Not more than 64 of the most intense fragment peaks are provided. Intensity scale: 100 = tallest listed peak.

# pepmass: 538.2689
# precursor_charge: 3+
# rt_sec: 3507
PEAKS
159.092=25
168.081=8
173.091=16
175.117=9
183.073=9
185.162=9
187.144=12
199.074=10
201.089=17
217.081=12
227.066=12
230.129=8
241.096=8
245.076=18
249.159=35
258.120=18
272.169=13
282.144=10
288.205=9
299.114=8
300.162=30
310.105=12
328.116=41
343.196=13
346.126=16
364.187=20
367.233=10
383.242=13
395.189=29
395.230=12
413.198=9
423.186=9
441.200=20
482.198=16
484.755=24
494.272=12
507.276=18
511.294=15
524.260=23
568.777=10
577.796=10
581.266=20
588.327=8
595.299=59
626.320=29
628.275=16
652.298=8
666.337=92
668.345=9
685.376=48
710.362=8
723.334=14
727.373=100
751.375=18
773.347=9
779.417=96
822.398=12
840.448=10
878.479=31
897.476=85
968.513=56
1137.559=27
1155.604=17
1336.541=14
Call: EDTLWAGLTDQHVK (confidence 99%)
PTMs: none | Formula: C71H109N19O24 | Mass error: -2.7 ppm | Matched intensity: 41% | Backbone bonds with an ion: 10 of 13 | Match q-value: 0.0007 | Protein: 3-ketoacyl-CoA thiolase, mitochondrial (Acaa2, P13437) | Species: Rattus norvegicus | Precursor neutral mass: 1611.785 Da | Residues the ladder does not order: E1-D2, H12-K14
Fragment ions: 383.242 y3, 511.294 y4, 626.320 y5, 727.373 y6, 364.187 y6^2, 840.448 y7, 897.476 y8, 968.513 y9, 484.755 y9^2, 577.796 y10^2, 245.076 b2, 346.126 b3, 773.347 b7, 494.272 y4-NH3, 1137.559 y10-NH3, 227.066 b2-H2O, 328.116 b3-H2O, 441.200 b4-H2O, 217.081 a2, 343.196 int. AGLT, 482.198 int. TDQH, 159.092 imm(W)

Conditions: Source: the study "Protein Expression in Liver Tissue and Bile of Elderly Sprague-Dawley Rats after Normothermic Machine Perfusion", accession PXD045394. Organism(s): Rattus norvegicus. The sample: strain: Sprague-Dawley; material: liver tissue. Proteolytic enzyme: trypsin. The mass spectrometer used for acquisition was impact II.